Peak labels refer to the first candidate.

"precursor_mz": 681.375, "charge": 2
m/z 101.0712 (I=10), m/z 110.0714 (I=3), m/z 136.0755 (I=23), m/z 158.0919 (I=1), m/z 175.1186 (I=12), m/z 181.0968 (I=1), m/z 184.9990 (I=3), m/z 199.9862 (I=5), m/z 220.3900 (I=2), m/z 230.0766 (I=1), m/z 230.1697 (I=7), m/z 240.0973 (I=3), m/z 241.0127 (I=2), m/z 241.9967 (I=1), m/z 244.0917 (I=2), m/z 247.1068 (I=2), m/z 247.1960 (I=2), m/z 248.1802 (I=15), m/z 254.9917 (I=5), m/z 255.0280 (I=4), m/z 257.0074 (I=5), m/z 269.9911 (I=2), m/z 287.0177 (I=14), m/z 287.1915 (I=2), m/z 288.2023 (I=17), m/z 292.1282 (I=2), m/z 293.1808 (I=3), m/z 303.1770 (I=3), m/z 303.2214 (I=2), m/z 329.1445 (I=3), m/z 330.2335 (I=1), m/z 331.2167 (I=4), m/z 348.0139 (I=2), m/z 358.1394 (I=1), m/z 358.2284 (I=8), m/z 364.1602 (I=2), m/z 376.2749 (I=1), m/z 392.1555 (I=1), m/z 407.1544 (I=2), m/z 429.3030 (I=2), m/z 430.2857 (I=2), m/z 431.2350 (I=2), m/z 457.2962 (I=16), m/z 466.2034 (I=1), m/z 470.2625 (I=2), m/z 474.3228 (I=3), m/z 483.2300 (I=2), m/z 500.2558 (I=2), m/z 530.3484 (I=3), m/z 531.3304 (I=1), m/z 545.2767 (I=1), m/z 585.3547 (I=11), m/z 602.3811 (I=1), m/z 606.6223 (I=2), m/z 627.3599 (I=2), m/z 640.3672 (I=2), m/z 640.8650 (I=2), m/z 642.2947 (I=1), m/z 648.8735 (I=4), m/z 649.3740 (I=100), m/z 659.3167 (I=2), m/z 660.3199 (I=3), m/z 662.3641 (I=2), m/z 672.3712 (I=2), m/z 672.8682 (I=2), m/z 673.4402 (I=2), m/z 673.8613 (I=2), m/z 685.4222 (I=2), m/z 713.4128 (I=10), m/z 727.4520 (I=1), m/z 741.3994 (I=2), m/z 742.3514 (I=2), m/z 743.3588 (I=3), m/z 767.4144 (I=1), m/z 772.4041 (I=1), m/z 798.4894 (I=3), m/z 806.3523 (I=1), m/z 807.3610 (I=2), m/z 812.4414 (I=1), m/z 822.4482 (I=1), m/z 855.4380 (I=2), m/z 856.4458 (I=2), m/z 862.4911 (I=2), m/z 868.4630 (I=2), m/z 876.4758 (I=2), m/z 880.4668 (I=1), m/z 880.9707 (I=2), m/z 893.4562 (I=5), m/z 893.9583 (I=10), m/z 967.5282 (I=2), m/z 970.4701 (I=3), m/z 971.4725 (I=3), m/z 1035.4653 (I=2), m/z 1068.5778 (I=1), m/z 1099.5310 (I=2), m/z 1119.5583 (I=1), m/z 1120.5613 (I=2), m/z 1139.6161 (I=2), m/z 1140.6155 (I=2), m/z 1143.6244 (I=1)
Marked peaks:
y1 +R 175.1186
y4 +PNN 500.2558
b1 +(+229.16)-T 331.2167
b2 +V 430.2857
b3 +T 531.3304
b6 +M(+15.99)IA 862.4911
y1-17 158.0919
y4-17 483.2300
y7-64 767.4144
y8-64 868.4630
y9-64 967.5282
b5-64 727.4520
b6-64 798.4894
a1 303.2214
precursor-64^2+ 649.3740
precursor-18^2+ 672.3712
whole tag 230.1697
precursor-18^2+ iso1 672.8682
Putative peptide: (+229.16)-TVTM(+15.99)IAPNNR
Conf.: 50%
Measured neutral mass: 1360.735 Da

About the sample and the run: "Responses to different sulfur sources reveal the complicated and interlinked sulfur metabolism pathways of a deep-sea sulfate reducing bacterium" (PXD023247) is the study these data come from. Sample: Oceanidesulfovibrio marinus. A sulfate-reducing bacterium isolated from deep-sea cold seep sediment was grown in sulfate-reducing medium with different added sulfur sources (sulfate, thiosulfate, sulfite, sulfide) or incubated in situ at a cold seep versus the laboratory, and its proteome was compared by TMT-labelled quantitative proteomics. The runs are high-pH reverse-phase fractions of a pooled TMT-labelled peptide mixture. Sample details: run type: fraction series; strain: CS1; material: cells. Proteins were subjected to digestion with trypsin. How were the spectra acquired? On Q Exactive Plus, using HCD.